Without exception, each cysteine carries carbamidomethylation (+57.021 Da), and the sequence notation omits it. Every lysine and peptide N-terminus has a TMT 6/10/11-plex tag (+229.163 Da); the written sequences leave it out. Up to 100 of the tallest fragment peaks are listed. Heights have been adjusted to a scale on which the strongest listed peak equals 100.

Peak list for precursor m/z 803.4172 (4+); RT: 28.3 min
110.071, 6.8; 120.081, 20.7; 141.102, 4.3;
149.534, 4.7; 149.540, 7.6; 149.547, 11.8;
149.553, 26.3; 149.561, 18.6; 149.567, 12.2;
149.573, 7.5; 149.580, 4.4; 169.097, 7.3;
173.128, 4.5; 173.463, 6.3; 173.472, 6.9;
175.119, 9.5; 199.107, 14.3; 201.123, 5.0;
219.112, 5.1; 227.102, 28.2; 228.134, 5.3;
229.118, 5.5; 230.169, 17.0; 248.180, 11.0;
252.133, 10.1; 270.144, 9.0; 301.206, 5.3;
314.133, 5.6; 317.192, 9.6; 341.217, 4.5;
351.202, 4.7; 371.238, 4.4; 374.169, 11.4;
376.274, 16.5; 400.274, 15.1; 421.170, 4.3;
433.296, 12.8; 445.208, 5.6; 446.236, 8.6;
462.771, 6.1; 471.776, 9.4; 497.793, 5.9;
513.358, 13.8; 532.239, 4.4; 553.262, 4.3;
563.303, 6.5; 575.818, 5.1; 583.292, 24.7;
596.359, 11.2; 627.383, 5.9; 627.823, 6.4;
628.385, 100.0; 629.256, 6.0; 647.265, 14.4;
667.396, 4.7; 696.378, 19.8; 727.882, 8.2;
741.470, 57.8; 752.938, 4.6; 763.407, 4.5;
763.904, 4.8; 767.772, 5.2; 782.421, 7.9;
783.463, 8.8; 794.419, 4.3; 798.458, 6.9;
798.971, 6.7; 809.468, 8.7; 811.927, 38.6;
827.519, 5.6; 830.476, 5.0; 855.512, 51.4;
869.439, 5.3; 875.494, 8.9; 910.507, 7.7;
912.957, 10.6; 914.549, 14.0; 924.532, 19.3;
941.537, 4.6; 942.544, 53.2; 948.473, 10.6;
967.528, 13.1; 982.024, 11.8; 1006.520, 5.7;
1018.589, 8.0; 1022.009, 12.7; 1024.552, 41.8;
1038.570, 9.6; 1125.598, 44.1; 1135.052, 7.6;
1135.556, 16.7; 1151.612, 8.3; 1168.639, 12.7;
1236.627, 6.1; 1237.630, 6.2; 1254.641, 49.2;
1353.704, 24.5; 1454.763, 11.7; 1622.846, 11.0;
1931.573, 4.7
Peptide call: AVLDINSPEFASDPATVETGGTLLHEAAR
Conf.: 0.99
Modified residues: only the fixed ones; Mass error: -0.3 ppm; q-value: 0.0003; Protein match: Putative oxysterol-binding protein (CTHT_0014900, G0S1U9); Position in protein: 278-306; Organism: Chaetomium thermophilum
Fragment annotation: immonium H 110.071 | immonium F 120.081 | int(PA-CO) 141.102 | int(PA) 169.097 | int(TV-CO) 173.128 | y1 175.119 | int(PE-CO) 199.107 | int(TV) 201.123 | int(FA) 219.112 | int(PE) 227.102 | int(IN) 228.134 | int(LD) 229.118 | whole tag 230.169 | int(PAT-H2O) 252.133 | int(PAT) 270.144 | b1 301.206 | int(SPE) 314.133 | y3 317.192 | int(PEF) 374.169 | b2 400.274 | int(FASD) 421.170 | int(PEFA) 445.208 | y4 446.236 | b3 513.358 | int(PEFAS) 532.239 | y11++ 563.303 | y5 583.292 | y12++ 627.823 | b4 628.385 | int(PEFASD) 647.265 | y6 696.378 | y14++ 727.882 | b5 741.470 | y15++ 763.407 | y15++ iso1 763.904 | y7 809.468 | y16++ 811.927 | a6 827.519 | b6 855.512 | y17++ 869.439 | y8 910.507 | y18++ 912.957 | a7 914.549 | b7-H2O 924.532 | b7 942.544 | y19++ 948.473 | y9 967.528 | y20++ 1022.009 | y10 1024.552 | y11 1125.598 | y22++ 1135.052 | y22++ iso1 1135.556 | b9-NH3 1151.612 | b9 1168.639 | y12-H2O 1236.627 | y12-H2O iso1 1237.630 | y12 1254.641 | y13 1353.704 | y14 1454.763 | y16 1622.846

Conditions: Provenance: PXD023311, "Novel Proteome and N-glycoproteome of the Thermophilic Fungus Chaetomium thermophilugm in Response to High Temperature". Sample species: Thermochaetoides thermophila. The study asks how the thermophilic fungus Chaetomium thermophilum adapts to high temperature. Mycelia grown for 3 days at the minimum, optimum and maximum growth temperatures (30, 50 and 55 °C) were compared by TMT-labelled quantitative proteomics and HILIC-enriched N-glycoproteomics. Experimental condition: strain: CGMCC 3.17990; material: mycelium; medium: CCM medium; time: 3 days growth; temperature: 30, 50 and 55 °C mixed in one TMT set; fraction: 11. Enzyme used for proteolysis: trypsin. Instrument: Q Exactive Plus; fragmentation: HCD.